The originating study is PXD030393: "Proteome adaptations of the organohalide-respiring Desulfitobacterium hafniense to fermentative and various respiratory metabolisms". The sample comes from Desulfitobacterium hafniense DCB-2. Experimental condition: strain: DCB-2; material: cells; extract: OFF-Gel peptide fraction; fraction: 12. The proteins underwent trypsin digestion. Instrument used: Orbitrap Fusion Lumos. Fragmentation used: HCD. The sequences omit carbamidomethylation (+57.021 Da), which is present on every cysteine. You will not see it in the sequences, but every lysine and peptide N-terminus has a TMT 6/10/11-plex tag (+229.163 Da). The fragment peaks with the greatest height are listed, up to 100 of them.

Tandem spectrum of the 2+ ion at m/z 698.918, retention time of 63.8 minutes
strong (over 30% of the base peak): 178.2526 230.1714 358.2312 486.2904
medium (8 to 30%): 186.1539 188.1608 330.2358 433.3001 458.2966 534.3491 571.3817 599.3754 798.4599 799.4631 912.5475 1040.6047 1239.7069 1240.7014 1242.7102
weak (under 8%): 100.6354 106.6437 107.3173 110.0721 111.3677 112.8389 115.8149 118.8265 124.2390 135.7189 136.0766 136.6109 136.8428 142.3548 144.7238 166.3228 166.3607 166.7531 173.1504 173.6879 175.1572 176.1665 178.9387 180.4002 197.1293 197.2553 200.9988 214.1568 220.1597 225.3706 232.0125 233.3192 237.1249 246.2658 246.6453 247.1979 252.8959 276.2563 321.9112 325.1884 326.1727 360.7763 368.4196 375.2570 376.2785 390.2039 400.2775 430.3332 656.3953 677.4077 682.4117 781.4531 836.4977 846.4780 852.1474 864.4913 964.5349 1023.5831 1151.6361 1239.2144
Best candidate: QQITYTGK
Probability: 0.98
Mods: only the fixed ones
Explained intensity: 51%
Bonds covered: 6 of 7
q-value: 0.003
Protein match: Aldehyde oxidase and xanthine dehydrogenase molybdopterin binding (Dhaf_3146, B8G1B6)
Location: 453-460
Taxon: Desulfitobacterium hafniense
Termini: one end was not made by the enzyme
Residues the ladder does not order: T4-Y5
Peak assignments:
230.17  intact tag
486.29  b2
358.23  b1
330.24  a1
433.30  y2
599.38  b3
534.35  y3
798.46  y5
458.30  a2
571.38  a3
376.28  y1
136.08  imm(Y)
682.41  b4-H2O
964.53  b6